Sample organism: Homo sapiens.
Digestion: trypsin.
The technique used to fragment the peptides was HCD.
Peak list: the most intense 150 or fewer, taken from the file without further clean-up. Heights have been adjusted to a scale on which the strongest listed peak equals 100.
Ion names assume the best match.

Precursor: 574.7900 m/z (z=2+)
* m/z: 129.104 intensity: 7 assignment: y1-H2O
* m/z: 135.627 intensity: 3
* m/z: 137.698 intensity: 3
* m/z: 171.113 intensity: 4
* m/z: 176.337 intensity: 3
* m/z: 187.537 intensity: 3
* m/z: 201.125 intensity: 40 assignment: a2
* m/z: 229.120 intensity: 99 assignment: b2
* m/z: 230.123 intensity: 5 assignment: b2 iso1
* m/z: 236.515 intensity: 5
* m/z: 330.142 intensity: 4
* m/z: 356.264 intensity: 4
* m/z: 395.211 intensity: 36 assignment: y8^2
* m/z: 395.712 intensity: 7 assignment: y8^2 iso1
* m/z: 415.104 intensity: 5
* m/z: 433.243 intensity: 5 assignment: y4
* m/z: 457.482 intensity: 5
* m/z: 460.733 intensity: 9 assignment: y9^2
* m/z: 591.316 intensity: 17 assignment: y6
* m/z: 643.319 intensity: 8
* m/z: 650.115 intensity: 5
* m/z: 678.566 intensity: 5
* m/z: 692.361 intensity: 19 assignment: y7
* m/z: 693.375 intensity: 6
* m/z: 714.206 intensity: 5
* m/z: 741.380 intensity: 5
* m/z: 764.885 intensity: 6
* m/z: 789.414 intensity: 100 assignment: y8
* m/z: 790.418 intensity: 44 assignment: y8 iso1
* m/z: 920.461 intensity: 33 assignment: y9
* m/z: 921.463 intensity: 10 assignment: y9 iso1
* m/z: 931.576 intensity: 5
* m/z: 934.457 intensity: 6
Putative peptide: VEMPTSASQAK
Match probability: 90%
Could also be: none
Formula: C47H81N13O18S; Monoisotopic mass: 1147.5543 Da; Precursor error: +9.7 ppm; Explained intensity: 83%; Cleavages seen: 5 of 10; Residues the ladder does not order: V1-E2, S6-A7, S8-K11